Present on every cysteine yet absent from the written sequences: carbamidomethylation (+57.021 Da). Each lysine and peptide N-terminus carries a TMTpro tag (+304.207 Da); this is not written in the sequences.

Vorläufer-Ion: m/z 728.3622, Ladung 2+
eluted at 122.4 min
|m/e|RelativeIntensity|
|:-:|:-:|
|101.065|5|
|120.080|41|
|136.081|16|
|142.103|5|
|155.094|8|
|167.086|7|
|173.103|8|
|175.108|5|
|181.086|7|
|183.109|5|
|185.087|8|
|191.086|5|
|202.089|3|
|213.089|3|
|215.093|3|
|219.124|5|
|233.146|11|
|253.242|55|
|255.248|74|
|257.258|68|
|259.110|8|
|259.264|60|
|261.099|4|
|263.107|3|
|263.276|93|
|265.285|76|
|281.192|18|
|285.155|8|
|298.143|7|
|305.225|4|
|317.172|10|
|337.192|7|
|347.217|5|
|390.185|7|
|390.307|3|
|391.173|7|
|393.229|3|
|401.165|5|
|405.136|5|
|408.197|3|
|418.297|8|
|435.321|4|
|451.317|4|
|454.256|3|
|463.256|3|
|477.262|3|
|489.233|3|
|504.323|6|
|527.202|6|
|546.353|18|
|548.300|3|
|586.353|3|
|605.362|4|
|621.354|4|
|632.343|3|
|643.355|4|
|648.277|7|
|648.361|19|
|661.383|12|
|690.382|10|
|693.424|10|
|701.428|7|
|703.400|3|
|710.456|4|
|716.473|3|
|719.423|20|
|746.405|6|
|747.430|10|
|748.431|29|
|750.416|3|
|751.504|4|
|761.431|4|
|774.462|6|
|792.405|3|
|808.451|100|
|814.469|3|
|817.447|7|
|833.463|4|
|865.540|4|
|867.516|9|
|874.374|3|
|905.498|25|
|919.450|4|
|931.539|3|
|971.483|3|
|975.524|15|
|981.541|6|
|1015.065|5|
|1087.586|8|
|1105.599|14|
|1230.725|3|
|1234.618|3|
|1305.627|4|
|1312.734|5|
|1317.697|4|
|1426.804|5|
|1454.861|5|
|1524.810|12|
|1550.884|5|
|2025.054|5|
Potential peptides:
1. IQFDPAEMSN, fairly confident
PTMs: only the fixed ones; Theoretical neutral mass: 1454.7036 Da; Intensity explained: 20%; Bonds covered: 6 of 9; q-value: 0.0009
Peak identities:
y6 648.28
b1 418.30
b2 546.35
b3 693.42
b4 808.45
b5 905.50
b7 1105.60
b7-H2O 1087.59
b9-H2O 1305.63
a1 390.31
Imm-F 120.08

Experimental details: Source organism: Cricetulus griseus. The sample was digested using trypsin. Data were collected on timsTOF Pro.